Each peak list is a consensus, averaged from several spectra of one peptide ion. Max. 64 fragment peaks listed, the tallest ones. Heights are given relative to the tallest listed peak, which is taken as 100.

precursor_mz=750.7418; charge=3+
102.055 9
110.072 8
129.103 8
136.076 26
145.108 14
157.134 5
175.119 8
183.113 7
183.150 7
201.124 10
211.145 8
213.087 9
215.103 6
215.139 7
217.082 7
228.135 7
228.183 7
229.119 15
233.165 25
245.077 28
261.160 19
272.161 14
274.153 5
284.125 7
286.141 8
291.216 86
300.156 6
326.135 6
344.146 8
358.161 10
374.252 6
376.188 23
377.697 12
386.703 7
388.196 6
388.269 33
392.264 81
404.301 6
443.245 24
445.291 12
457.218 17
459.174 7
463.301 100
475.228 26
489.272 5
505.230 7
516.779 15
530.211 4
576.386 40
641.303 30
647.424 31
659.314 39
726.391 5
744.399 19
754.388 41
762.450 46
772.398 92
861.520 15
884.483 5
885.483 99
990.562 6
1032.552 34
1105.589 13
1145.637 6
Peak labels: y1 291.216 | y2 392.264 | y3 463.301 | y4 576.386 | y5 647.424 | y6 762.450 | y7 861.520 | y8 990.562 | y9 1105.589 | b1 274.153 | b2 388.196 | b3 475.228 | b5 659.314 | b6 772.398 | b7 885.483 | b8 1032.552 | b9 1145.637 | y2-18 374.252 | y3-18 445.291 | b3-18 457.218 | b5-18 641.303 | b6-18 754.388 | a6 744.399 | int. SI-18 183.113 | int. SI 201.124 | int. VD 215.103 | int. DE-28 217.082 | int. ID 229.119 | int. IF-28 233.165 | int. DE 245.077 | int. IF 261.160 | int. VDA 286.141 | int. DAI 300.156 | int. DEV-18 326.135 | int. DEV 344.146 | int. IDE 358.161 | int. FID 376.188 | int. DEVD 459.174 | int. IFID 489.272 | int. FIDE 505.230 | imm E 102.055 | cleaved tag 145.108
Assignment: [iTRAQ4plex]-ENSPSIIFIDEVDAIATK[iTRAQ4plex] [0.99]
PTMs: an iTRAQ 4-plex tag on the N-terminus and an iTRAQ 4-plex tag on K18; Theoretical neutral mass: 2249.2035 Da; Bonds covered: 16 of 17

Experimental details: The sample was sourced from Plasmodium falciparum. Dissociation method: HCD.